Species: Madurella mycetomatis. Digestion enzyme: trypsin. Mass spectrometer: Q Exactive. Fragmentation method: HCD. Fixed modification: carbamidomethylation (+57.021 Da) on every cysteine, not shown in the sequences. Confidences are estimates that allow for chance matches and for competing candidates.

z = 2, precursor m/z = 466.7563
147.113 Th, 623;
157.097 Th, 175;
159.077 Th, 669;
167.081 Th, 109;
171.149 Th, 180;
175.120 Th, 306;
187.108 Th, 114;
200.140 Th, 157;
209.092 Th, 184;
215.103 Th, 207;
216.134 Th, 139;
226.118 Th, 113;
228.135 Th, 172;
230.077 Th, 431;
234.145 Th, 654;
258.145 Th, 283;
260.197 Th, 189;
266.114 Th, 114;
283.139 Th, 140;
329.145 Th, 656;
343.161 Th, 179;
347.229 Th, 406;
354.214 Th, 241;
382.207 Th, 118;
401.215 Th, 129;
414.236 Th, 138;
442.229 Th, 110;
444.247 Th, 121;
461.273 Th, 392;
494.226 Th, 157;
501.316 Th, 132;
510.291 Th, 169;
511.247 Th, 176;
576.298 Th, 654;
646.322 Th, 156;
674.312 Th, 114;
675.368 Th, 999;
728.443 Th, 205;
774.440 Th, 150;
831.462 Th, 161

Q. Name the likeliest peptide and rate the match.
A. TGVVDNLSK
ID confidence: 99%

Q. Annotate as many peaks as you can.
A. 147.113 y1, 234.145 y2, 347.229 y3, 461.273 y4, 576.298 y5, 675.368 y6, 774.440 y7, 831.462 y8, 159.077 b2, 258.145 b3, 216.134 y2-H2O, 444.247 y4-NH3, 157.097 internal GV, 187.108 internal VD-CO, 200.140 internal NL-CO, 215.103 internal VD, 228.135 internal NL, 230.077 internal DN, 329.145 internal VDN, 343.161 internal DNL, 442.229 internal VDNL